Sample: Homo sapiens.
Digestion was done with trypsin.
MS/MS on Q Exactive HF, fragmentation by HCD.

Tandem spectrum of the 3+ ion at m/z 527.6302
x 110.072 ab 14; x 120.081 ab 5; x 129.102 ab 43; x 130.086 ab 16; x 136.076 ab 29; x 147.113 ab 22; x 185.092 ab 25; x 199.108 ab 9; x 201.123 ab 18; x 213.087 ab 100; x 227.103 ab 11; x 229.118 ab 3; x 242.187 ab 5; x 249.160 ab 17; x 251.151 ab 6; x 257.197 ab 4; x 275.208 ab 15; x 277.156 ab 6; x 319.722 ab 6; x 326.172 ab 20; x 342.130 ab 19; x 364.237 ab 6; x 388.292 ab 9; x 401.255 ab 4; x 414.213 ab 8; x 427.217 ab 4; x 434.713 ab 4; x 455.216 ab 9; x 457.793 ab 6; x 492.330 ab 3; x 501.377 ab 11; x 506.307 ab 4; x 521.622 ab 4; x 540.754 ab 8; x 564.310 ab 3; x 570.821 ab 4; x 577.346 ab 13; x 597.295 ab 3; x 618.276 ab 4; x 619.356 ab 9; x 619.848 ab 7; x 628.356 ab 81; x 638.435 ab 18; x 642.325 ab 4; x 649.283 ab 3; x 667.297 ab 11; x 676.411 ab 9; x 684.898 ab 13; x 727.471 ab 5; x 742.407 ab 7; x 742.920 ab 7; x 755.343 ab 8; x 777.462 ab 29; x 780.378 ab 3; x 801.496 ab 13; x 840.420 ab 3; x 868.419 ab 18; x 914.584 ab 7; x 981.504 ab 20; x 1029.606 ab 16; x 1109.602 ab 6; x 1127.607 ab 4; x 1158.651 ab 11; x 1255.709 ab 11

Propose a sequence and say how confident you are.
#1 PDLPEDLYHLIKK | 0.99

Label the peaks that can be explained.
m/z 147.113: y1
m/z 275.208: y2
m/z 388.292: y3
m/z 501.377: y4
m/z 638.435: y5
m/z 319.722: y5^2
m/z 801.496: y6
m/z 401.255: y6^2
m/z 914.584: y7
m/z 457.793: y7^2
m/z 1029.606: y8
m/z 1158.651: y9
m/z 1255.709: y10
m/z 628.356: y10^2
m/z 684.898: y11^2
m/z 742.407: y12^2
m/z 213.087: b2
m/z 326.172: b3
m/z 667.297: b6
m/z 780.378: b7
m/z 540.754: b9^2
m/z 597.295: b10^2
m/z 129.102: y1-18
m/z 130.086: y1-17
m/z 257.197: y2-18
m/z 506.307: y8-18^2
m/z 570.821: y9-18^2
m/z 619.356: y10-18^2
m/z 619.848: y10-17^2
m/z 649.283: b6-18
m/z 185.092: a2
m/z 521.622: parent-18^3
m/z 199.108: int. PE-28
m/z 201.123: int. DL-28
m/z 227.103: int. PE
m/z 229.118: int. DL
m/z 242.187: int. IK
m/z 249.160: int. LY-28
m/z 251.151: int. HL
m/z 277.156: int. LY
m/z 342.130: int. PED
m/z 364.237: int. HLI
m/z 414.213: int. LYH
m/z 455.216: int. DLPE
m/z 492.330: int. HLIK
m/z 618.276: int. PEDLY
m/z 110.072: immonium H
m/z 136.076: immonium Y

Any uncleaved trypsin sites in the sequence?
No cut occurred after K12, so the count is 1.